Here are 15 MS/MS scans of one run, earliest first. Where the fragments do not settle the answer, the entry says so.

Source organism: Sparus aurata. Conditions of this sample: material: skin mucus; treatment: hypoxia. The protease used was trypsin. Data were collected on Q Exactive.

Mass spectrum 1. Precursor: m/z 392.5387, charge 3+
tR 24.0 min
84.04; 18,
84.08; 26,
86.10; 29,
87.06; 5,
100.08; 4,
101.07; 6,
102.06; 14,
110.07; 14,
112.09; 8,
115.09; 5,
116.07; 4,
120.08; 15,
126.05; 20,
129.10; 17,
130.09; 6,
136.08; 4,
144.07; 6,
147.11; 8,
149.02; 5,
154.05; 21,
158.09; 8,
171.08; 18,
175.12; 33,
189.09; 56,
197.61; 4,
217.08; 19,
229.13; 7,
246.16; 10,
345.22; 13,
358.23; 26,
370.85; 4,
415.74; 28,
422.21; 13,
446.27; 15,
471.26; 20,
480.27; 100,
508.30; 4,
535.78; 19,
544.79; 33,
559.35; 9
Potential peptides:
1) SEEDRLTVAR	99%
Chemical formula: C47H82N16O19 | Calculated mass: 1174.5942 Da | Intensity explained: 69% | Cleavages seen: 9 of 9 | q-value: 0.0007
Ions assigned:
- 84.04: imm. E-H2O
- 86.10: imm. L/I
- 102.06: imm. E
- 112.09: imm. R-NH3
- 158.09: y1-NH3
- 175.12: y1
- 189.09: a2
- 217.08: b2
- 229.13: y2-NH3
- 246.16: y2
- 345.22: y3
- 358.23: y6++
- 415.74: y7++
- 446.27: y4
- 471.26: y8-H2O++
- 480.27: y8++
- 535.78: y9-H2O++
- 544.79: y9++
- 559.35: y5

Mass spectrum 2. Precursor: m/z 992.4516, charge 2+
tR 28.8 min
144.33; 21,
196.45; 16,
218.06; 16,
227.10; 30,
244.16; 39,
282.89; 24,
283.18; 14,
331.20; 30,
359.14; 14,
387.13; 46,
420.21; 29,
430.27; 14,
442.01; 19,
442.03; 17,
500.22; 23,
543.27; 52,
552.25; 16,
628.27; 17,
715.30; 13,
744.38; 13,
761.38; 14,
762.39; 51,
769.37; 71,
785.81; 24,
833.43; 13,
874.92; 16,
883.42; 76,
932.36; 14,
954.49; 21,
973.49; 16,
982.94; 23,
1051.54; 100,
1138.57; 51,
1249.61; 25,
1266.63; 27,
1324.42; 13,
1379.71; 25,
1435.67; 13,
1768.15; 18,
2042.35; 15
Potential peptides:
1) GC[Carbamidomethyl]PEC[Carbamidomethyl]LQSPGKPEPDSPK with an M+1 precursor	99%
Chemical formula: C82H131N23O30S2 | Calculated mass: 1981.8874 Da | Intensity explained: 63% | Cleavages seen: 10 of 17 | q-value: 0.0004
Ions assigned:
- 218.06: b2
- 227.10: int. PE
- 244.16: y2
- 283.18: int. PGK
- 331.20: y3
- 387.13: int. C[Carbamidomethyl]PE
- 500.22: int. PEC[Carbamidomethyl]L
- 543.27: y5
- 628.27: int. PEC[Carbamidomethyl]LQ
- 715.30: int. PEC[Carbamidomethyl]LQS
- 769.37: y7
- 883.42: y16++
- 932.36: b8
- 954.49: y9
- 982.94: p-H2O++
- 1051.54: y10
- 1138.57: y11
- 1266.63: y12
- 1379.71: y13

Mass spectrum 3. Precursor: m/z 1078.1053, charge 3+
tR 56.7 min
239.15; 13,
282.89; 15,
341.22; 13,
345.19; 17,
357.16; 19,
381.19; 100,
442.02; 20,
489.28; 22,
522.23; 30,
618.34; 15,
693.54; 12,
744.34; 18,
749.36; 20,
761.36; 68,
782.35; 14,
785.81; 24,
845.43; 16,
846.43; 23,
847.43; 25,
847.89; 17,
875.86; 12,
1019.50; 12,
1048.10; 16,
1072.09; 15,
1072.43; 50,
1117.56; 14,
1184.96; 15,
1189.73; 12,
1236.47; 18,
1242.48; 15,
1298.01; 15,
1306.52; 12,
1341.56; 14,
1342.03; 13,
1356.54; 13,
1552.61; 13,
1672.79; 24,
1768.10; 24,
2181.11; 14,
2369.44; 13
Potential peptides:
1) RGERFDPETEC[Carbamidomethyl]QEEC[Carbamidomethyl]VC[Carbamidomethyl]GEN[Deamidated]GAVSC[Carbamidomethyl]QK	60%
Ions assigned:
- 381.19: b6++
- 522.23: y4
- 744.34: b6-NH3
- 749.36: y7
- 761.36: b6
- 1072.09: p-H2O+++
- 1072.43: p-NH3+++
- 1184.96: b19++
- 1236.47: y21++
- 1242.48: b20++

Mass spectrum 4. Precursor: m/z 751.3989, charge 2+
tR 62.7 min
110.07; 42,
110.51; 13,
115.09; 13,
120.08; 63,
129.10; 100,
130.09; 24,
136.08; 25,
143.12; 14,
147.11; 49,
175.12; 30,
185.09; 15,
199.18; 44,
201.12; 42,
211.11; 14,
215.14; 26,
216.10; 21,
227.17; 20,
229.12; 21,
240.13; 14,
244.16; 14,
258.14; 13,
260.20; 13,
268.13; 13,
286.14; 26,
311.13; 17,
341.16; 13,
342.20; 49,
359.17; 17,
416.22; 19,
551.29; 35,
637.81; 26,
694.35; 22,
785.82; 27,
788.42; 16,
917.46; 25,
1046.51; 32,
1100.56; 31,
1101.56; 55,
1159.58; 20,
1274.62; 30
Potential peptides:
1) ILDLEEENERLK with an M+1 precursor	99%
Chemical formula: C64H109N17O24 | Calculated mass: 1499.7831 Da | Intensity explained: 43% | Cleavages seen: 8 of 11 | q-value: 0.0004
Ions assigned:
- 129.10: y1-H2O
- 130.09: y1-NH3
- 147.11: y1
- 199.18: a2
- 227.17: b2
- 260.20: y2
- 342.20: b3
- 637.81: y10++
- 694.35: y11++
- 788.42: y6
- 917.46: y7
- 1046.51: y8
- 1159.58: y9
- 1274.62: y10

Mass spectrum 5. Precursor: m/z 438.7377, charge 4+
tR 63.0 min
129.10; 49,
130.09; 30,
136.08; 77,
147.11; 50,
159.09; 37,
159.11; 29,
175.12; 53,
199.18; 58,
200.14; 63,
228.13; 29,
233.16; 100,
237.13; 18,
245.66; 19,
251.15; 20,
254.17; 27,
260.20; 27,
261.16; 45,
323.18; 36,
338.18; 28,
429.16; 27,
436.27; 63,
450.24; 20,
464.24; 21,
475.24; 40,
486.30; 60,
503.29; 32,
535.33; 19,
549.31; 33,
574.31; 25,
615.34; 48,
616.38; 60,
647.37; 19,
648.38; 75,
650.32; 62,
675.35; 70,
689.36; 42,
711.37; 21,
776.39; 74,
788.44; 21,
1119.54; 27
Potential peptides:
1) KGHLVPSDEITVHYR with an M+1 precursor	99%
Chemical formula: C78H123N23O23 | Calculated mass: 1749.9162 Da | Intensity explained: 29% | Cleavages seen: 10 of 14 | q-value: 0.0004
Ions assigned:
- 136.08: imm. Y
- 175.12: y1
- 323.18: b3
- 338.18: y2
- 429.16: int. PSDE
- 436.27: b4
- 475.24: y3
- 535.33: b5
- 574.31: y4
- 675.35: y5
- 788.44: y6
- 1119.54: y9

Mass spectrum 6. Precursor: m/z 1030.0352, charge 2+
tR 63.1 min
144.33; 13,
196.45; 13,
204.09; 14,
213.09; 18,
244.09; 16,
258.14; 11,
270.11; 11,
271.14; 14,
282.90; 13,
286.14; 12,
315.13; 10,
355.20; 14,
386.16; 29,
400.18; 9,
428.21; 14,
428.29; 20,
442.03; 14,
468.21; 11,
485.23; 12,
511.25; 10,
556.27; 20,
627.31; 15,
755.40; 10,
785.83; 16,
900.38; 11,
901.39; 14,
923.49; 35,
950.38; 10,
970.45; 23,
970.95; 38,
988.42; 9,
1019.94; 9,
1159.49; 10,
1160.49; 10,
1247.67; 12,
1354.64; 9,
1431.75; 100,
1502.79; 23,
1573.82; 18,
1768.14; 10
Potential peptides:
1) AAQDVAAPSPLNPAAHTGLEK with an M+1 precursor	90%
Chemical formula: C89H144N26O30 | Calculated mass: 2057.0542 Da | Intensity explained: 51% | Cleavages seen: 8 of 20 | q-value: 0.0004
Ions assigned:
- 244.09: int. QD
- 258.14: y2-H2O
- 271.14: b3
- 286.14: int. DVA
- 315.13: int. AQD
- 386.16: b4
- 468.21: b5-NH3
- 485.23: b5
- 556.27: b6
- 627.31: b7
- 755.40: y7
- 923.49: y9
- 1247.67: y12
- 1431.75: y14
- 1502.79: y15
- 1573.82: y16

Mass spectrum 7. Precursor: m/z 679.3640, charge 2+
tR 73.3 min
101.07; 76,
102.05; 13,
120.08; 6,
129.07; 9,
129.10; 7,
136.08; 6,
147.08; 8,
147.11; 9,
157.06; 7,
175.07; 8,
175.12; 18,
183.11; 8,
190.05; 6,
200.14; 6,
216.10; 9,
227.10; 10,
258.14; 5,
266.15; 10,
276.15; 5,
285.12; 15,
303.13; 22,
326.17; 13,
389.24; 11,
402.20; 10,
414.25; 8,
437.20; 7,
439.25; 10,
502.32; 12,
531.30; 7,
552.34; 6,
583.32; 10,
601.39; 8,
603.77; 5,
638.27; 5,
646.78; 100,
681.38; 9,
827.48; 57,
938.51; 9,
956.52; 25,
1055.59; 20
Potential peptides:
1) SSQVEPEVLLEK	99%
Chemical formula: C59H100N14O22 | Calculated mass: 1356.7137 Da | Intensity explained: 68% | Cleavages seen: 9 of 11 | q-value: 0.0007
Ions assigned:
- 101.07: imm. Q
- 102.05: imm. E
- 129.10: y1-H2O
- 147.08: a2
- 147.11: y1
- 157.06: b2-H2O
- 175.07: b2
- 216.10: int. SQ
- 227.10: int. EP
- 258.14: y2-H2O
- 276.15: y2
- 285.12: b3-H2O
- 303.13: b3
- 326.17: int. VEP
- 389.24: y3
- 402.20: b4
- 414.25: y7++
- 439.25: int. PEVL
- 502.32: y4
- 552.34: int. PEVLL
- 583.32: y10-H2O++
- 601.39: y5
- 681.38: int. PEVLLE
- 827.48: y7
- 938.51: y8-H2O
- 956.52: y8
- 1055.59: y9

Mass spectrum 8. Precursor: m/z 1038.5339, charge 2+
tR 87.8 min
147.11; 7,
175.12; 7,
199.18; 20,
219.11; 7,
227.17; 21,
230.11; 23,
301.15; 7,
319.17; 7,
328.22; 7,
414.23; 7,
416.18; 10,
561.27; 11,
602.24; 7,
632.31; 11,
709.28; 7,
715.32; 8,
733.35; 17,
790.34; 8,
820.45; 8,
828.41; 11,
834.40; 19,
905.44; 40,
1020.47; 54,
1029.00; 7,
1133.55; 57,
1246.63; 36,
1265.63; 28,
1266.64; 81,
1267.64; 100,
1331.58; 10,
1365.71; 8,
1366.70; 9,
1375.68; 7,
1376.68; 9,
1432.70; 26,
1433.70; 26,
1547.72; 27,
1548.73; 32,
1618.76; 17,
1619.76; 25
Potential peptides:
1) LLTQADGEIIDATTANQGSR with an M+2 precursor	99%
Chemical formula: C85H144N26O34 | Calculated mass: 2073.0338 Da | Intensity explained: 65% | Cleavages seen: 16 of 19 | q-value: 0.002
Ions assigned:
- 175.12: y1
- 199.18: a2
- 227.17: b2
- 230.11: int. TQ
- 301.15: int. TQA
- 319.17: y3
- 328.22: b3
- 414.23: int. LTQA
- 416.18: int. TQAD
- 561.27: y5
- 632.31: y6
- 733.35: y7
- 828.41: b8
- 834.40: y8
- 905.44: y9
- 1020.47: y10
- 1029.00: p-NH3++
- 1133.55: y11
- 1246.63: y12
- 1375.68: y13
- 1376.68: y13 isotope
- 1432.70: y14
- 1433.70: y14 isotope
- 1547.72: y15
- 1548.73: y15 isotope
- 1618.76: y16
- 1619.76: y16 isotope

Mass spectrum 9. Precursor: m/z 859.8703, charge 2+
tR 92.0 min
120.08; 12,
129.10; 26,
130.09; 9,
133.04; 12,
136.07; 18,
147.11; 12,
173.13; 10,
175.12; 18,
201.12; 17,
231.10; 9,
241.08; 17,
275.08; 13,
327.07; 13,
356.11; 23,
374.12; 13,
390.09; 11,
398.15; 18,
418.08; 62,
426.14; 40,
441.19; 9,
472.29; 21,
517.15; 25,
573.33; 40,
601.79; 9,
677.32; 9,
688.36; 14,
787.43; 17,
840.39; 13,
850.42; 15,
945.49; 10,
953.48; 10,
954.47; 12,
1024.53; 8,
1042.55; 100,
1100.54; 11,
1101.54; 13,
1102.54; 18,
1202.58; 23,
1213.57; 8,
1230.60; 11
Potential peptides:
1) C[Carbamidomethyl]N[Ammonia-loss]C[Carbamidomethyl]VC[Carbamidomethyl]PGTVDTPSLR	75%
Ions assigned:
- 133.04: a1
- 173.13: int. TV-CO
- 175.12: y1
- 201.12: int. TV
- 390.09: a3
- 418.08: b3
- 472.29: y4
- 517.15: b4
- 573.33: y5
- 601.79: y11++
- 688.36: y6
- 787.43: y7
- 945.49: y9
- 1024.53: y10-H2O
- 1042.55: y10
- 1202.58: y11

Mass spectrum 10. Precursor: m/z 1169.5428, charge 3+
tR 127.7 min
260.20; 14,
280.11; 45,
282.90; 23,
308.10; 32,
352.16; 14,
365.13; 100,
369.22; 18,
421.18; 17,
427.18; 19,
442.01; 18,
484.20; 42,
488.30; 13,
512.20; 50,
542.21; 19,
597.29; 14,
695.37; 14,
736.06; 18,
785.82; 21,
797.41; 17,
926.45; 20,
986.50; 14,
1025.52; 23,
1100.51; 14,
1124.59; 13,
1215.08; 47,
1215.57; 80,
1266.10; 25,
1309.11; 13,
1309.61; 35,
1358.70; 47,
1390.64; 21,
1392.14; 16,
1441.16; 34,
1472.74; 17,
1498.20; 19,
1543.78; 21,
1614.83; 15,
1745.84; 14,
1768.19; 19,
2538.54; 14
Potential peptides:
1) C[Carbamidomethyl]FGFITYSTPEEADAAMAANPHVVEGHDVELK with an M+1 precursor	99%
Chemical formula: C154H229N39O51S2 | Calculated mass: 3504.5966 Da | Intensity explained: 74% | Cleavages seen: 18 of 31 | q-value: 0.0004
Ions assigned:
- 260.20: y2
- 280.11: a2
- 308.10: b2
- 352.16: int. FGF
- 365.13: b3
- 427.18: int. PEEA
- 484.20: a4
- 488.30: y4
- 512.20: b4
- 542.21: int. PEEAD
- 797.41: y7
- 926.45: y8
- 1025.52: y9
- 1124.59: y10
- 1215.08: y23++
- 1215.57: y23++ isotope
- 1309.11: y25++
- 1309.61: y25++ isotope
- 1358.70: y12
- 1390.64: y26++
- 1441.16: y27++
- 1472.74: y13
- 1543.78: y14
- 1614.83: y15
- 1745.84: y16

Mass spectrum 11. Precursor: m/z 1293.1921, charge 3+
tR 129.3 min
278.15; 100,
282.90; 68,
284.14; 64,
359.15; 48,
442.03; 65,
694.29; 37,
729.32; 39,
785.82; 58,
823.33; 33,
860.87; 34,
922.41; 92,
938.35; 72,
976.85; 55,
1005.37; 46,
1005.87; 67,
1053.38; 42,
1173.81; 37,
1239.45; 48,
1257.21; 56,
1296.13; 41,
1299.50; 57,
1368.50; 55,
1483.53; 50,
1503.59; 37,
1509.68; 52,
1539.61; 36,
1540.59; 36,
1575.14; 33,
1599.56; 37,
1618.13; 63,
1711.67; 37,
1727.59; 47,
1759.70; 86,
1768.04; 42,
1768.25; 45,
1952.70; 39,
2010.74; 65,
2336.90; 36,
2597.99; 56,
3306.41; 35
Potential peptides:
1) TAADPWSAASQGHPQAYQGPGAEDDEWDDEWDDMK with an M+1 precursor	80%
Ions assigned:
- 278.15: y2
- 284.14: int. PW
- 359.15: b4
- 694.29: y5
- 729.32: b7
- 823.33: y6
- 938.35: y7
- 976.85: y16++
- 1005.37: y17++
- 1005.87: y17++ isotope
- 1053.38: y8
- 1239.45: y9
- 1368.50: y10
- 1483.53: y11
- 1503.59: y26++
- 1618.13: y29++
- 1727.59: y13
- 1759.70: y31++
- 1952.70: y16

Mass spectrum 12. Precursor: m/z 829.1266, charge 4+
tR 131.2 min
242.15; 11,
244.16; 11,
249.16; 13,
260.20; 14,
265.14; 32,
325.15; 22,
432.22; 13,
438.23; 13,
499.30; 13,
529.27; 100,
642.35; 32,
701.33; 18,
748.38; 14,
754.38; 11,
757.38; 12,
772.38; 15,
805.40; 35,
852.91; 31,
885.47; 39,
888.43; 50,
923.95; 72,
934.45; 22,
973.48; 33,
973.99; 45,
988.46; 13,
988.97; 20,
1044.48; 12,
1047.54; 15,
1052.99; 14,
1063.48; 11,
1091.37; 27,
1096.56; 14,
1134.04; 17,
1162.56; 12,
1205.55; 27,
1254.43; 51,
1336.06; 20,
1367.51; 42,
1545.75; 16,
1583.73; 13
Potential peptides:
1) DDDTNFHMDYIVAASNLRAENYDIPAADR with an M+1 precursor	90%
Chemical formula: C141H210N40O51S | Calculated mass: 3311.4789 Da | Intensity explained: 57% | Cleavages seen: 10 of 28 | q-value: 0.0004
Ions assigned:
- 242.15: int. VAA
- 265.14: y5++
- 432.22: y4
- 529.27: y5
- 642.35: y6
- 757.38: y7
- 852.91: y15++
- 888.43: y16++
- 923.95: y17++
- 973.48: y18++
- 973.99: y18++ isotope
- 1091.37: b9
- 1254.43: b10
- 1336.06: b23++
- 1367.51: b11

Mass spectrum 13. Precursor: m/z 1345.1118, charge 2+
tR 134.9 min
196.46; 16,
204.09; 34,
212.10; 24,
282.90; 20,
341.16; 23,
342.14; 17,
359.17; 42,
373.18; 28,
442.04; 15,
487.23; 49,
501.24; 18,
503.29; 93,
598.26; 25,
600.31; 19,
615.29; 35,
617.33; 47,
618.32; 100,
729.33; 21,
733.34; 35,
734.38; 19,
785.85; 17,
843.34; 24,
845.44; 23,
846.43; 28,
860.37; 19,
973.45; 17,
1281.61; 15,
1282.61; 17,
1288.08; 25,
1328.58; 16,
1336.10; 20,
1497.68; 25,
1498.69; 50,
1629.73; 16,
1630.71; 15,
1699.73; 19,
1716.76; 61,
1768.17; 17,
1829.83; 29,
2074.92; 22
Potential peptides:
1) NPFQQNMLSMSEC[Carbamidomethyl]YILDN[Deamidated]GGNKK	95%
Chemical formula: C113H177N31O39S3 | Calculated mass: 2688.1982 Da | Intensity explained: 74% | Cleavages seen: 15 of 22 | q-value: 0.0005
Ions assigned:
- 212.10: b2
- 341.16: b3-H2O
- 342.14: b3-NH3
- 359.17: b3
- 373.18: int. PFQ
- 487.23: b4
- 501.24: int. PFQQ
- 503.29: y5
- 598.26: b5-NH3
- 615.29: b5
- 618.32: y6
- 729.33: b6
- 733.34: y7
- 843.34: b7-NH3
- 846.43: y8
- 860.37: b7
- 973.45: b8
- 1282.61: y11
- 1288.08: y22++
- 1336.10: p-H2O++
- 1498.69: y13
- 1629.73: y14
- 1699.73: y15-NH3
- 1716.76: y15
- 1829.83: y16
- 2074.92: y18

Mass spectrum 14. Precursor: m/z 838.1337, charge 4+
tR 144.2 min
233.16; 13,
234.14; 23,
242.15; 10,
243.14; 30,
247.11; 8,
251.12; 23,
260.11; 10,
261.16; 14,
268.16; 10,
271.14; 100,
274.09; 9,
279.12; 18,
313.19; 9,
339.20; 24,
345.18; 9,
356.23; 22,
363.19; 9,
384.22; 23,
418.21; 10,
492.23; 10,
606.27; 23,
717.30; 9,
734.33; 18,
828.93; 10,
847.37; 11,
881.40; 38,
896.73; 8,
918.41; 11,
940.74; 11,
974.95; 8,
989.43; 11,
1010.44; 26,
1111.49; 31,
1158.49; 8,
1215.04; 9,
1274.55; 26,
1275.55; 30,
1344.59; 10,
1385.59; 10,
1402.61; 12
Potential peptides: not identified

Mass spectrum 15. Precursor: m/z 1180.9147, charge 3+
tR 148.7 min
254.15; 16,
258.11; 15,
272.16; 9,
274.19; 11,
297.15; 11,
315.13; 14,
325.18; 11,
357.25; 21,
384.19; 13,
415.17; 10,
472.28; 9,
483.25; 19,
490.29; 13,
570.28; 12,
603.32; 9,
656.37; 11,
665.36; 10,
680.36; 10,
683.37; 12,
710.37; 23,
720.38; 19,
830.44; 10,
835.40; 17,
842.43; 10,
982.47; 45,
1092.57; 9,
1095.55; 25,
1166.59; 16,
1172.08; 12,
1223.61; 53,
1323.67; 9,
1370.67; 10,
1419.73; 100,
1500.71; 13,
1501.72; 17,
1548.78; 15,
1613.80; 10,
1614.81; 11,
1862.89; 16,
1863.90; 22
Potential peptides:
1) RFSSISITVSPPDMFDDHSPVGAIFDTETLEK with an M+2 precursor	90%
Chemical formula: C157H240N38O53S | Calculated mass: 3537.6974 Da | Intensity explained: 52% | Cleavages seen: 8 of 31 | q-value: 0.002
Ions assigned:
- 254.15: int. PVG
- 325.18: int. PVGA
- 472.28: y4-H2O
- 490.29: y4
- 710.37: y13++
- 720.38: y6
- 835.40: y7
- 982.47: y8
- 1095.55: y9
- 1166.59: y10
- 1223.61: y11
- 1419.73: y13
- 1501.72: b14-NH3